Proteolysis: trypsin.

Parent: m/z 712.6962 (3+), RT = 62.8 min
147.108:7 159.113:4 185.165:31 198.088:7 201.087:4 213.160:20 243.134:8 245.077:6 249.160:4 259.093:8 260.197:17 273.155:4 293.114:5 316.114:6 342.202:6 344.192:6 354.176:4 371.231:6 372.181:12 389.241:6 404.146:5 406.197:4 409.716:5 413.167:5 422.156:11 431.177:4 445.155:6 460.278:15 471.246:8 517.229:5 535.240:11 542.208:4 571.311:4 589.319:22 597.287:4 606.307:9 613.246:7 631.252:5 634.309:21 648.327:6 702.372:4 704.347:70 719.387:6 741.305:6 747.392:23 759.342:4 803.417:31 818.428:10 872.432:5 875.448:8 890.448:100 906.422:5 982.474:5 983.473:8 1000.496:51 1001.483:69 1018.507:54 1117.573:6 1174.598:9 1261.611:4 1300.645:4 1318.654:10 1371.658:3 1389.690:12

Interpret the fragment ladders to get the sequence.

Precursor record: m/z 712.6962 | charge 3+ | neutral mass 2135.067 Da.

The y series goes from the C-terminus, and its starting value is water plus a proton (19.018):
y2 260.197: +241.179 = a gap (could be K + L/I, in either order)
y3 389.241: +129.044 = E
y4 460.278: +71.037 = A
y5 589.319: +129.041 = E
y6 704.347: +115.028 = D
y7 803.417: +99.070 = V
y8 890.448: +87.031 = S
y9 1018.507: +128.059 = Q
y10 1117.573: +99.066 = V
y11 1174.598: +57.025 = G
y13 1318.654: +144.056 = a gap (could be G + S, in either order)
y14 1389.690: +71.036 = A
Remainder from the last y ion to MH+: 746.38 = a gap that this step does not resolve

b ladder (N-terminus first), start = proton (1.007):
b2 213.160: +212.153 = a gap (could be L/I + V, in either order)
b3 342.202: +129.042 = E
b4 471.246: +129.044 = E
b5 634.309: +163.063 = Y
b6 747.392: +113.083 = L/I
b7 818.428: +71.036 = A
b8 875.448: +57.020 = G

Across the two ladders, b 875.448 to the complement of y 1174.598: 87.04 = S

These singly charged ions give only part of the sequence: (212.153 Da)EEYLAGSGVQSVDEAE(241.179 Da). L = Leu or Ile.

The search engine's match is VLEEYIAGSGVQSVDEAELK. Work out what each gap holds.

212.153: VL, 212.152 by calculation
241.179: LK, 241.179 by calculation
The peptide's calculated mass is 2135.063 Da.

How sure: almost certain, 99%
Peak annotations: y2 260.197, y3 389.241, y4 460.278, y5 589.319, y6 704.347, y7 803.417, y8 890.448, y9 1018.507, y10 1117.573, y11 1174.598, y13 1318.654, y14 1389.690, b2 213.160, b3 342.202, b4 471.246, b5 634.309, b6 747.392, b7 818.428, b8 875.448, y3-H2O 371.231, y5-H2O 571.311, y8-H2O 872.432, y9-H2O 1000.496, y13-H2O 1300.645, a2 185.165, int(EA) 201.087, int(LE) 243.134, int(DE) 245.077, int(EE) 259.093, int(EY) 293.114, int(DEA) 316.114, int(EEY-H2O) 404.146, int(EYI) 406.197, int(EEY) 422.156, int(SVDE) 431.177, int(DEAE) 445.155, int(LEEY) 535.240